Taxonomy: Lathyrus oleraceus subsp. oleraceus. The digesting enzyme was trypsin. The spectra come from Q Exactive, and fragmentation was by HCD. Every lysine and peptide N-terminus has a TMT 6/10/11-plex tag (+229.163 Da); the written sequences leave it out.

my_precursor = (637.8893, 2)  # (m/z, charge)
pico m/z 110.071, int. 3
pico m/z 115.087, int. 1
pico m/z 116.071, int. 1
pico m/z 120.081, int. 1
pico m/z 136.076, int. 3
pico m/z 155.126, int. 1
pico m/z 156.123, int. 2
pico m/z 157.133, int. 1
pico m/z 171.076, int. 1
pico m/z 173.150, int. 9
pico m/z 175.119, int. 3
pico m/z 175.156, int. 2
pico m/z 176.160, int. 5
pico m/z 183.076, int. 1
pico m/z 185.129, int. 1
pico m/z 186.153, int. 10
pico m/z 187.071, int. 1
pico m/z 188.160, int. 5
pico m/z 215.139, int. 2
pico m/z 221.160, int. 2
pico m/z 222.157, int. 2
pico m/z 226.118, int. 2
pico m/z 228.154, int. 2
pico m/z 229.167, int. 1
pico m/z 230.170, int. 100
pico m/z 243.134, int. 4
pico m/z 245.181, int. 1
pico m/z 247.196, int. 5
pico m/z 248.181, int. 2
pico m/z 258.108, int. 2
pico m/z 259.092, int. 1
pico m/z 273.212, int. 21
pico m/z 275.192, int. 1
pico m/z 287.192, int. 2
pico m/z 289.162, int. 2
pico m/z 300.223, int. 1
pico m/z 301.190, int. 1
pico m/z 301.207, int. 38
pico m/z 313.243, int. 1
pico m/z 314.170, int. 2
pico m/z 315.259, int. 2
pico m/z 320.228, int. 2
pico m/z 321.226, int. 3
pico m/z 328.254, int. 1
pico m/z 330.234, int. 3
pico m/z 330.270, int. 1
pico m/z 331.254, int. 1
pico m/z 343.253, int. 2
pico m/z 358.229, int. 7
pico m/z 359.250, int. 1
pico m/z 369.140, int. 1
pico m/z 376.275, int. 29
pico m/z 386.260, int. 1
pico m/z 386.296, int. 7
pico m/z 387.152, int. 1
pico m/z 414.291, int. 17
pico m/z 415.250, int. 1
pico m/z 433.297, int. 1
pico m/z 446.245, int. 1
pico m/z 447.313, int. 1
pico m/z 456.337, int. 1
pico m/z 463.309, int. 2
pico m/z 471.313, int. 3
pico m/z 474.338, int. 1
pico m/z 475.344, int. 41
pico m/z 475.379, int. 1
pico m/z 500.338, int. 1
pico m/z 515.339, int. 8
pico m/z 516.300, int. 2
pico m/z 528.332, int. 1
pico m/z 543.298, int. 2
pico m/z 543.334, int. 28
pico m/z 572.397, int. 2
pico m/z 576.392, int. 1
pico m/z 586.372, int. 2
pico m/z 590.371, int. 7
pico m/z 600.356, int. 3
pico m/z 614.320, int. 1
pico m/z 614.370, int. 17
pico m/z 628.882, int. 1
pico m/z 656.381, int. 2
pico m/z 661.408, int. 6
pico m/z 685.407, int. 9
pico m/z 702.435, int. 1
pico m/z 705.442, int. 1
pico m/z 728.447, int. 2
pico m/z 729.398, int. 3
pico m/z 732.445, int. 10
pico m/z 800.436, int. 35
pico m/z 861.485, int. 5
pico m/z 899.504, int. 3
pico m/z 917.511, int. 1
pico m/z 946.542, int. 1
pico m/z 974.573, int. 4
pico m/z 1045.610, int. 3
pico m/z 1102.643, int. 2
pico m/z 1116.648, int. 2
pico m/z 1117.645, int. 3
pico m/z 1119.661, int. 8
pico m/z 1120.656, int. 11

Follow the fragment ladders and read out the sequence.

Precursor neutral mass is 1273.764 Da (m/z 637.8893, charge state 2+).

The y ladder begins at 19.018 (water plus a proton) and is read from the C-terminus:
y1 376.275: +357.257 = K(+229.16)
y2 475.344: +99.069 = V
y3 590.371: +115.027 = D
y4 661.408: +71.037 = A
y5 732.445: +71.037 = A
y6 861.485: +129.040 = E
y7 974.573: +113.088 = L/I
Subtracting the last y ion from MH+: 300.20 = A with the terminal +229.16

b ions read from the N-terminal end; the starting point is a proton (1.007):
b1 301.207: +300.200 = A with the terminal +229.16
b2 414.291: +113.084 = L/I
b3 543.334: +129.043 = E
b4 614.370: +71.036 = A
b5 685.407: +71.037 = A
b6 800.436: +115.029 = D
b7 899.504: +99.068 = V
From the last b ion up to MH+ less water: 357.26 = K(+229.16)

The matching sequence is ALEAADVK, which has a calculated mass of 1273.765 Da. Telling L from I takes more than these masses.

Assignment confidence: 0.99
Assignments: int AD 187.071, int LE-CO 215.139, cleaved tag 230.170, int LE 243.134, int AAD 258.108, a1 273.212, b1 301.207, int LEA 314.170, y1-NH3 359.250, y1 376.275, a2 386.296, int EAAD 387.152, b2 414.291, y2 475.344, a3 515.339, b3 543.334, a4 586.372, y3 590.371, b4 614.370, prec-H2O²⁺ 628.882, y4 661.408, b5 685.407, y5 732.445, b6 800.436, y6 861.485, b7 899.504, y7 974.573